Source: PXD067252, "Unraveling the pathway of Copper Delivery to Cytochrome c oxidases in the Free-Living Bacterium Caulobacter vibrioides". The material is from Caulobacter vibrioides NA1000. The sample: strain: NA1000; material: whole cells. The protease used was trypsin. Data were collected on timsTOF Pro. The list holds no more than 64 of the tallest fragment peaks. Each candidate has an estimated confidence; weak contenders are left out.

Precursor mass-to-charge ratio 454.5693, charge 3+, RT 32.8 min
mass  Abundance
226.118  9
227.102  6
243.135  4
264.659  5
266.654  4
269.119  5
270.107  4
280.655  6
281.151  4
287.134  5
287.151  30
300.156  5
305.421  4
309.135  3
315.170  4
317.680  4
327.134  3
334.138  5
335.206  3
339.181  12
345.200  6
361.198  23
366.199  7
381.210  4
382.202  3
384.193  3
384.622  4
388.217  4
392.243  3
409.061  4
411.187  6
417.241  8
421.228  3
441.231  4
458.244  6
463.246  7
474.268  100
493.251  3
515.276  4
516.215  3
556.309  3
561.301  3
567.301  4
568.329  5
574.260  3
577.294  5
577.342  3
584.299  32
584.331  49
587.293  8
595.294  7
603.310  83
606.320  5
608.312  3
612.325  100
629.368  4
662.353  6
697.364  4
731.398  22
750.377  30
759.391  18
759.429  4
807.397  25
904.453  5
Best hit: FRGPPGFEGLER
Certainty: 0.99
Not ruled out: none in contention
Formula: C62H92N18O17; Theoretical neutral mass: 1360.6888 Da; Precursor error: -2.0 ppm; Protein match: YicC-family protein (CCNA_01752, A0A0H3C858); Protein positions: 37-48; Species: Caulobacter vibrioides; Measured neutral mass: 1360.686 Da
Explained peaks: 417.24 y3, 474.27 y4, 603.31 y5, 750.38 y6, 807.40 y7, 904.45 y8, 361.20 b3, 458.24 b4, 612.33 b6, 759.39 b7, 287.13 y2-NH3, 287.15 b2-NH3, 595.29 b6-NH3, 584.33 a6, 731.40 a7, 243.14 int. LE, 300.16 int. EGL, 334.14 int. GFE